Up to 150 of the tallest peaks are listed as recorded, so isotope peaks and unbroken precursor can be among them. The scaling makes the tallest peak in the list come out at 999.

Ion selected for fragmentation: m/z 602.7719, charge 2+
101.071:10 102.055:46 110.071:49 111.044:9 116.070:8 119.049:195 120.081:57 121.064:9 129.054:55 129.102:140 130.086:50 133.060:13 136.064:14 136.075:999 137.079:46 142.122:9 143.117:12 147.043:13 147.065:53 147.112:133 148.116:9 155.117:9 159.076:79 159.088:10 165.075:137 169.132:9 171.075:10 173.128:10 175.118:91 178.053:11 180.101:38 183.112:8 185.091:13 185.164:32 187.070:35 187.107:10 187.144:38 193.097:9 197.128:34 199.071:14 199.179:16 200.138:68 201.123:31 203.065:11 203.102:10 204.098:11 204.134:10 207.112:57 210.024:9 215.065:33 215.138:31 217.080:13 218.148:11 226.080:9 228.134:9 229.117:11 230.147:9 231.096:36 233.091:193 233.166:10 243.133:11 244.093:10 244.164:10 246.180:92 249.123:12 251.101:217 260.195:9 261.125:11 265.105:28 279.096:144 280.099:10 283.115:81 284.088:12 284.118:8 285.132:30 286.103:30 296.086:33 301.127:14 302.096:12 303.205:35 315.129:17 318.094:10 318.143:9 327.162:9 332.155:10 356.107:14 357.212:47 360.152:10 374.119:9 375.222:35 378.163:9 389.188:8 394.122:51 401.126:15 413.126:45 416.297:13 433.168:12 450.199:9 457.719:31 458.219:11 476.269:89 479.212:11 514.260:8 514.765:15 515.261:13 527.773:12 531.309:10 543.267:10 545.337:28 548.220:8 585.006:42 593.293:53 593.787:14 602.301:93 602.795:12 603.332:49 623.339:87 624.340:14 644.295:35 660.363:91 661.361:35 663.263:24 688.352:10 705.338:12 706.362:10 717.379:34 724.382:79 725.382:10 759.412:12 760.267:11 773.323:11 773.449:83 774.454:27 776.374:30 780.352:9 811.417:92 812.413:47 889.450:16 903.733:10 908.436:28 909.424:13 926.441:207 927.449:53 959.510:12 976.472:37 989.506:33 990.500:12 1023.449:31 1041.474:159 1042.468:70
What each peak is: imm(E) 102.055 | imm(F) 120.081 | y1-H2O 129.102 | y1-NH3 130.086 | imm(Y) 136.075 | imm(Y) 13C 137.079 | y1 147.112 | y1 13C 148.116 | internal EV-CO 201.123 | internal DS 203.065 | internal TE-CO 203.102 | internal EV 229.117 | internal TE 231.096 | y2 246.180 | internal TF 249.123 | a2 251.101 | b2 279.096 | b2 13C 280.099 | internal DDS 318.094 | y3-H2O 357.212 | internal FTE-H2O 360.152 | y3 375.222 | internal FTE 378.163 | b3 394.122 | y4 476.269 | internal TFTE 479.212 | y5 623.339 | y5 13C 624.340 | y6 724.382 | y6 13C 725.382 | y7 811.417 | y7 13C 812.413 | y8-H2O 908.436 | y8-NH3 909.424 | y8 926.441 | y8 13C 927.449 | y9-H2O 1023.449 | y9 1041.474
First choice: YDDSTFTEVK - 99%
Monoisotopic mass: 1203.5295 Da
Intensity explained: 51%
Bonds covered: 9 of 9
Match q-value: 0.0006
Protein: Ubiquitin hydrolase B (ubpB, O96612)
Protein positions: 424-433
Measured neutral mass: 1203.529 Da
Residues the ladder does not order: none

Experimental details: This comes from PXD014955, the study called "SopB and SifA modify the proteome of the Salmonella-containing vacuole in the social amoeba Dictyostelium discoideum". Species in the dataset: Dictyostelium discoideum and Salmonella enterica subsp. enterica serovar Typhimurium str. 14028S. Sample details: fraction: gel slice 2. Digestion protease: trypsin. Instrument: Q Exactive; fragmentation: HCD.